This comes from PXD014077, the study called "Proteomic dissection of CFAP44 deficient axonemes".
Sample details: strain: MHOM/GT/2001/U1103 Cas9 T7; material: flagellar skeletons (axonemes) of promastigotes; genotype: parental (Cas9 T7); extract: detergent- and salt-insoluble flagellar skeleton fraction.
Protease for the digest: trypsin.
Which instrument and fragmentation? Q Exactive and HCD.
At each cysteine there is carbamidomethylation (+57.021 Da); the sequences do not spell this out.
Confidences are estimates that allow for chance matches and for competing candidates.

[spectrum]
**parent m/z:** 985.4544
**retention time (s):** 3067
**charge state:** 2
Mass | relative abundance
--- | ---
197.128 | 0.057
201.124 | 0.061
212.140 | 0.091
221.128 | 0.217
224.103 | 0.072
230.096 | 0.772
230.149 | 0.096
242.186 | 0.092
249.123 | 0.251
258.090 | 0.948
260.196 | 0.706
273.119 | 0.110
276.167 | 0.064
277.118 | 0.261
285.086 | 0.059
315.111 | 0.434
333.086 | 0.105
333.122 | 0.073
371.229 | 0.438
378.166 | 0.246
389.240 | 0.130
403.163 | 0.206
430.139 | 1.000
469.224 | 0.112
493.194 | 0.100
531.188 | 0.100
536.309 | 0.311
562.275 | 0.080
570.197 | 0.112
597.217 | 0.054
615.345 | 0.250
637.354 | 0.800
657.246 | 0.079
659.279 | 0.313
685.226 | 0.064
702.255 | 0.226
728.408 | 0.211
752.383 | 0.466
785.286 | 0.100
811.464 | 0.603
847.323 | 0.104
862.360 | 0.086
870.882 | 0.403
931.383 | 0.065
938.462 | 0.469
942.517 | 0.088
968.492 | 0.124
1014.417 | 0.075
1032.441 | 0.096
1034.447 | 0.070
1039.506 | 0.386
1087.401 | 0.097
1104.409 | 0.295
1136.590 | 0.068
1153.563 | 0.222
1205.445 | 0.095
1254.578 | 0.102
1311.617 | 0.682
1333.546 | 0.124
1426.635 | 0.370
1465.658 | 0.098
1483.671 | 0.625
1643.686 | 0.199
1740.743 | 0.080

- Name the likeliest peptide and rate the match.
  #1 KTPCGN(+0.98)GTNTWDTFELK - very strong

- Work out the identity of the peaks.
  b2-H2O = 212.14 | internal TF-CO = 221.13 | internal PC-CO = 230.10 | b2 = 230.15 | y2-H2O = 242.19 | internal TF = 249.12 | internal PC = 258.09 | y2 = 260.20 | internal GTN = 273.12 | internal FE = 277.12 | internal PCG = 315.11 | internal CGN(+0.98) = 333.09 | y3-H2O = 371.23 | internal TFE = 378.17 | y3 = 389.24 | internal TWD = 403.16 | internal PCGN(+0.98) = 430.14 | b4-H2O = 469.22 | internal DTFE = 493.19 | y4 = 536.31 | y5 = 637.35 | b6 = 659.28 | y6 = 752.38 | y15-NH3++ = 862.36 | y15++ = 870.88 | b9 = 931.38 | y7 = 938.46 | b10-H2O = 1014.42 | b10 = 1032.44 | y8 = 1039.51 | y9 = 1153.56 | y10 = 1254.58 | y11 = 1311.62 | b12 = 1333.55 | y12 = 1426.64 | y13-H2O = 1465.66 | y13 = 1483.67 | y14 = 1643.69 | y15 = 1740.74